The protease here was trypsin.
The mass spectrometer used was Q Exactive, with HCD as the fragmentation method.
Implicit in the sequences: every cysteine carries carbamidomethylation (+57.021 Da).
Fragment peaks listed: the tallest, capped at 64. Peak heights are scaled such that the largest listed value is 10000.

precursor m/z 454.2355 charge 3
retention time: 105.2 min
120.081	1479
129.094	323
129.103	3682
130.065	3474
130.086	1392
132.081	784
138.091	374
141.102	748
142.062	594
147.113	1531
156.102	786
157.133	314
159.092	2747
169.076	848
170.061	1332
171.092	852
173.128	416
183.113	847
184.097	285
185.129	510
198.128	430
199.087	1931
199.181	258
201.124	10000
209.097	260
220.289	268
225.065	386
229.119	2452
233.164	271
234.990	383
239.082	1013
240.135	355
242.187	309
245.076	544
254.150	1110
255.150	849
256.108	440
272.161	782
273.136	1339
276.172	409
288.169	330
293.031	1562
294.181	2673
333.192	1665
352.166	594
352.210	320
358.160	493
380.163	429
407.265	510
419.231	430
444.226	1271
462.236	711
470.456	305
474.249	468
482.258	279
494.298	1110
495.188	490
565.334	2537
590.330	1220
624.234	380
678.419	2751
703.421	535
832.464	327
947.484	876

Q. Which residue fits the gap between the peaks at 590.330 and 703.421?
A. Difference 113.091, in line with leucine or isoleucine (L/I) (residue mass 113.084).

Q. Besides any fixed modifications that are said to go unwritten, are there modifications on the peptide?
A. No modifications to list.

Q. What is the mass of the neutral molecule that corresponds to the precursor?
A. That works out to 1359.685 Da: (m/z − 1.00728) × 3.

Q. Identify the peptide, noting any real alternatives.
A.
1. NWLDEIKEWK | high, 99%

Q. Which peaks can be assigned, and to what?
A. 129.103 [y(1)-H2O], 130.086 [y(1)-NH3], 147.113 [y(1)], 159.092 [imm(W)], 273.136 [a(2)], 333.192 [y(2)], 352.210 [y(5)++], 358.160 [int. LDE], 444.226 [y(3)-H2O], 462.236 [y(3)], 474.249 [y(7)++], 590.330 [y(4)], 703.421 [y(5)], 832.464 [y(6)], 947.484 [y(7)]

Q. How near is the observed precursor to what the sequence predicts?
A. +1.7 ppm, based on a calculated m/z of 454.2347.

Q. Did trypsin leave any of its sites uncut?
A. 1 altogether: after K7.